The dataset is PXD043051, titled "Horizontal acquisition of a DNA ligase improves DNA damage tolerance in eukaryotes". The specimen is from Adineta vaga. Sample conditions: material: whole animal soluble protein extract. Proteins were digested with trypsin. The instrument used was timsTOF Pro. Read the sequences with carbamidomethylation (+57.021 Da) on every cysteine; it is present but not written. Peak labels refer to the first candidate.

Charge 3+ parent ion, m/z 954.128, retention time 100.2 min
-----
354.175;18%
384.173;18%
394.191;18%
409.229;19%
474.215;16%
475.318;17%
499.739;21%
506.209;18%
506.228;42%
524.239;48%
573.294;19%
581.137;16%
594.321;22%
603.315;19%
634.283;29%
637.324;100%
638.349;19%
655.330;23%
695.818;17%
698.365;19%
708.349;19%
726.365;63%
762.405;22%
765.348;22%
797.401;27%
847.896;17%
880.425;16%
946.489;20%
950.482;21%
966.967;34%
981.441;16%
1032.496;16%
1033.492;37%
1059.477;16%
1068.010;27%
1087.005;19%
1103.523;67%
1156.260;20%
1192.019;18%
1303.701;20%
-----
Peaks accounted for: 634.283 (y5); 966.967 (y17 2+); 1032.496 (y18 2+); 1068.010 (y19 2+); 1103.523 (y20 2+); 655.330 (b6); 726.365 (b7); 797.401 (b8); 1059.477 (y19-NH3 2+); 524.239 (b5-H2O); 637.324 (b6-H2O); 708.349 (b7-H2O)
Peptide call: [Gln->pyro-Glu]-QLESTIAAMQADLDEAVSELKNSEER
Confidence: 0.60